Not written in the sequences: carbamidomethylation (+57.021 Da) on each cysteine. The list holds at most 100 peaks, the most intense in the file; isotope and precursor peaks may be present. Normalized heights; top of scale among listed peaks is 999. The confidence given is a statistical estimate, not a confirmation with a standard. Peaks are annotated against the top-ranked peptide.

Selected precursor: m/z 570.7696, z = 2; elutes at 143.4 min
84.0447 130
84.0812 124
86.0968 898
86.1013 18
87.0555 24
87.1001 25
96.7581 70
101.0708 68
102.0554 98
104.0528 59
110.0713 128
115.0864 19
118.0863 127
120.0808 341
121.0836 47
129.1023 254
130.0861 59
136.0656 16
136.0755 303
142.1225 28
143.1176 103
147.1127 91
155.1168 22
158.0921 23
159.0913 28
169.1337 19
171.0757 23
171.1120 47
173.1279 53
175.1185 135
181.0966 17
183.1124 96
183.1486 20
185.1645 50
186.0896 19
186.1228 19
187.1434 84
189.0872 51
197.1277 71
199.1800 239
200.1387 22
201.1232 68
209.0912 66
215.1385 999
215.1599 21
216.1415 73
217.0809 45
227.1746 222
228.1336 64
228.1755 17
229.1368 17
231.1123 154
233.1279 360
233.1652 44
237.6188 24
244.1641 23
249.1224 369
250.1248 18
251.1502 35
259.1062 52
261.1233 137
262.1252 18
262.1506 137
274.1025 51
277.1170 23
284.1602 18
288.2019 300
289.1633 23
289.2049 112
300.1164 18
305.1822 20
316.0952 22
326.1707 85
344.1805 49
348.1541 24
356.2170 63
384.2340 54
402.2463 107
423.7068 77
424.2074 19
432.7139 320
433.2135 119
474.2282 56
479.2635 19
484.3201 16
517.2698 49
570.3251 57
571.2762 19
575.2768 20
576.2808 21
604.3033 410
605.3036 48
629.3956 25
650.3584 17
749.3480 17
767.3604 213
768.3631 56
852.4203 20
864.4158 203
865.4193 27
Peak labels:
* 175.1185 = y1+
* 289.1633 = y2+
* 402.2463 = y3+
* 517.2698 = y4+
* 604.3033 = y5+
* 767.3604 = y6+
* 864.4158 = y7+
* 432.7139 = y7++
* 277.1170 = b2+
* 158.0921 = y1-NH3+
* 384.2340 = y3-H2O+
* 749.3480 = y6-H2O+
* 423.7068 = y7-H2O++
* 259.1062 = b2-H2O+
* 102.0554 = a1+
* 249.1224 = a2+
* 348.1541 = PYS internal
* 84.0447 = immonium E-H2O
* 86.0968 = immonium L/I
* 87.0555 = immonium N
* 120.0808 = immonium F
* 136.0755 = immonium Y
* 87.1001 = immonium L/I isotope
* 121.0836 = immonium F isotope
* 250.1248 = a2+ isotope
* 424.2074 = y7-H2O++ isotope
* 433.2135 = y7++ isotope
* 605.3036 = y5+ isotope
* 768.3631 = y6+ isotope
* 865.4193 = y7+ isotope
Assignment: EFPYSDINR, 99%
Mods: none
Molecular formula: C51H73N13O17
Precursor mass error: -0.1 ppm
Bond coverage: 7 of 8

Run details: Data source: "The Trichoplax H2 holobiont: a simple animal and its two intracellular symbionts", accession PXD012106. The sample material stems from Trichoplax sp. H2. Recorded for this sample: material: whole animals. Digestion: trypsin. The spectra come from Q Exactive, and fragmentation was by HCD.